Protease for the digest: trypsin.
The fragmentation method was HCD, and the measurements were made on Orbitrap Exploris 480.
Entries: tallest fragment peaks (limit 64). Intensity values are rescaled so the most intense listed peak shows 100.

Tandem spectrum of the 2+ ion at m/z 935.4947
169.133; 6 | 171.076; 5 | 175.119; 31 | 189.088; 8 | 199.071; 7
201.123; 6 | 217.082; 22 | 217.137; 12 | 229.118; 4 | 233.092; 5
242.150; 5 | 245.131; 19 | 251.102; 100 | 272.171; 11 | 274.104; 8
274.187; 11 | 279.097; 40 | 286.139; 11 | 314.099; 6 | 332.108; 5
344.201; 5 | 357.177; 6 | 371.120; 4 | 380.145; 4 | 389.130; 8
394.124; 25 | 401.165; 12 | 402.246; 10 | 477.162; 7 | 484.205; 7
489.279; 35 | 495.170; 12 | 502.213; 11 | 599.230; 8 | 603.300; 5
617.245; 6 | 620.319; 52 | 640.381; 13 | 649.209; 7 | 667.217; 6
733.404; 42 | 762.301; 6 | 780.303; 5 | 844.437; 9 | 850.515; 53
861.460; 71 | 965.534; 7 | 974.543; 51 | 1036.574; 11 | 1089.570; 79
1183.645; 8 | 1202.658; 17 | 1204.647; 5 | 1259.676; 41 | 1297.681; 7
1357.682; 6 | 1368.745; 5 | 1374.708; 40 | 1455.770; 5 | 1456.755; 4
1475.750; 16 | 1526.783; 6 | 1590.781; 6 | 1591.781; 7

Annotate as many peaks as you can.
175.119: y1
272.171: y2
640.381: y6
850.515: y8
965.534: y9
1036.574: y10
1183.645: y11
1297.681: y12
1368.745: y13
1455.770: y14
1526.783: y15
245.131: b2
344.201: b3
217.137: a2

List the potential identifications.
- IMVASANFADPLPTAVPR 99%

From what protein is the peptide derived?
Uncharacterized protein (Rmet_2450, Q1LKJ9), residues 120 to 137.

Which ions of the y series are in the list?
y1, y2, y6, y8, y9, y10, y11, y12, y13, y14 and y15.

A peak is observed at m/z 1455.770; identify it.
The signal at m/z 1455.770 is annotated y14: the last 14 residues (SANFADPLPTAVPR), charge 1+.